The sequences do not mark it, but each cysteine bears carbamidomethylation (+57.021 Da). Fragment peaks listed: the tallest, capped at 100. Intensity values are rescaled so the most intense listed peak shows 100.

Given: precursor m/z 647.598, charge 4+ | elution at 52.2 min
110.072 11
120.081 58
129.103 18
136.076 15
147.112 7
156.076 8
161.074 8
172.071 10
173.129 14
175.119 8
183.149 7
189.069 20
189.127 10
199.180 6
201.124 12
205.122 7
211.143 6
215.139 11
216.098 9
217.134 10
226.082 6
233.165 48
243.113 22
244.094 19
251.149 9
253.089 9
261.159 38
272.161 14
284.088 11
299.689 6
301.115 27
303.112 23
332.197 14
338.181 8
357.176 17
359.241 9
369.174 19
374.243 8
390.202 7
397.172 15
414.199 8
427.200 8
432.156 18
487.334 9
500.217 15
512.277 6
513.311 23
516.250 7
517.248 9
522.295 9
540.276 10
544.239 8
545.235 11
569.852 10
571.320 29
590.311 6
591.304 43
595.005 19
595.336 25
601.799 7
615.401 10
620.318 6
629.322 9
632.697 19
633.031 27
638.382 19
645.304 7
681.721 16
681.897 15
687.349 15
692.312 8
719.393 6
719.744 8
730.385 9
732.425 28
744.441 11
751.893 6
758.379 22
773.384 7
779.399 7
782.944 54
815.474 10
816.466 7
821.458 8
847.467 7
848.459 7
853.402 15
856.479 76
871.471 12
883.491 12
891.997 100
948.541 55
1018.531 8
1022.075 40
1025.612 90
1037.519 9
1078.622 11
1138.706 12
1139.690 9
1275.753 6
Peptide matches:
1) MGNELFLAFTTSHLPLAEQKLAR | 0.99
Calculated monoisotopic mass: 2586.3628 Da
Share of listed intensity explained: 71%
Precursor neutral mass: 2586.363 Da
Fragment ions:
H immonium 110.072
F immonium 120.081
a2 161.074
int(GN) 172.071
y1 175.119
int(LP-CO) 183.149
b2 189.069
int(LP) 211.143
int(NE-CO) 216.098
int(NE-H2O) 226.082
int(LF-CO) 233.165
int(NE) 244.094
int(HL) 251.149
int(LF) 261.159
y5-NH3++ 299.689
int(GNE) 301.115
b3 303.112
int(FLA) 332.197
int(SHL) 338.181
int(NEL) 357.176
y3 359.241
int(LFL) 374.243
int(ELF) 390.202
int(GNEL) 414.199
b4 432.156
y4 487.334
y9++ 513.311
a5 517.248
y14+++ 522.295
b5 545.235
y10++ 569.852
y15+++ 571.320
y16+++ 595.005
y16+++ isotope 595.336
y5 615.401
y17+++ 632.697
y17+++ isotope 633.031
y11++ 638.382
y18+++ 681.721
y12++ 681.897
b6 692.312
y13++ 732.425
y6 744.441
b14-NH3++ 773.384
y14++ 782.944
y7 815.474
y15-H2O++ 847.467
y15++ 856.479
y16-NH3++ 883.491
y16++ 891.997
y17++ 948.541
y18++ 1022.075
y9 1025.612
y19++ 1078.622
y10 1138.706
y11 1275.753

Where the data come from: Recorded for this sample: run type: standard. Precursors were fragmented using HCD. Material: synthetic peptides.